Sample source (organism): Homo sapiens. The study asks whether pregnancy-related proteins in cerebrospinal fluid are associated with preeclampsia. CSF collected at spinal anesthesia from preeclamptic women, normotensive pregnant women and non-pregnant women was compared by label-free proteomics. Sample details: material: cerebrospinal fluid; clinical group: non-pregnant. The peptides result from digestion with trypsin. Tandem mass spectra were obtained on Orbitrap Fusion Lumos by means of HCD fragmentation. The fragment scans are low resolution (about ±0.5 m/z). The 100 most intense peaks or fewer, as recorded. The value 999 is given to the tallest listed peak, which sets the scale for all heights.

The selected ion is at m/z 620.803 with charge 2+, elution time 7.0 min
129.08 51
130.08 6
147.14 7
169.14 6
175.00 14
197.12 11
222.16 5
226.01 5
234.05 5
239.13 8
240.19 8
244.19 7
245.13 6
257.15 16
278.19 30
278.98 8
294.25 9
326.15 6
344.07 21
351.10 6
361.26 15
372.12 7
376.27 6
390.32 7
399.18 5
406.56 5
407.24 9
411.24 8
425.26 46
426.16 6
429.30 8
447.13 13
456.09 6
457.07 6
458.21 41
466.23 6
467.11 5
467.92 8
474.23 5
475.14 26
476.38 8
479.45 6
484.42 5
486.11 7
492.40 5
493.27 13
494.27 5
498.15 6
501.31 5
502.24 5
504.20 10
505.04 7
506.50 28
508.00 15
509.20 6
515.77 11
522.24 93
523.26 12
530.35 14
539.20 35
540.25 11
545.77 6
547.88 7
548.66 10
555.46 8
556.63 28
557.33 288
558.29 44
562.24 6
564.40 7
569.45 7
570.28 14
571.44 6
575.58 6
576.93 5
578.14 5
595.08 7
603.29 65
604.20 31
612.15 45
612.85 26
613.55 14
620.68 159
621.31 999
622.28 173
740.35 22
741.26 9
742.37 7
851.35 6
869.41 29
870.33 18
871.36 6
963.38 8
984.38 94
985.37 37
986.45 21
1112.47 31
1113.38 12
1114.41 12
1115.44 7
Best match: KKDEGLYECR
How sure: firm, 99%
Modified residues: none | Formula: C52H85N15O18S | Calculated mass: 1239.5918 Da | Bond coverage: 7 of 9 | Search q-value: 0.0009 | Precursor neutral mass: 1239.591 Da | Residues the ladder does not order: G5-L6, C9-R10
Ions assigned: 239.13 (b2-H2O+), 240.19 (b2-NH3+), 257.15 (b2+), 278.19 (y2+), 407.24 (y3+), 556.63 (y9++), 570.28 (y4+), 571.44 (y4+ M+1), 740.35 (y6+), 741.26 (y6+ M+1), 851.35 (y7-H2O+), 869.41 (y7+), 870.33 (y7+ M+1), 984.38 (y8+), 985.37 (y8+ M+1), 1112.47 (y9+), 1113.38 (y9+ M+1)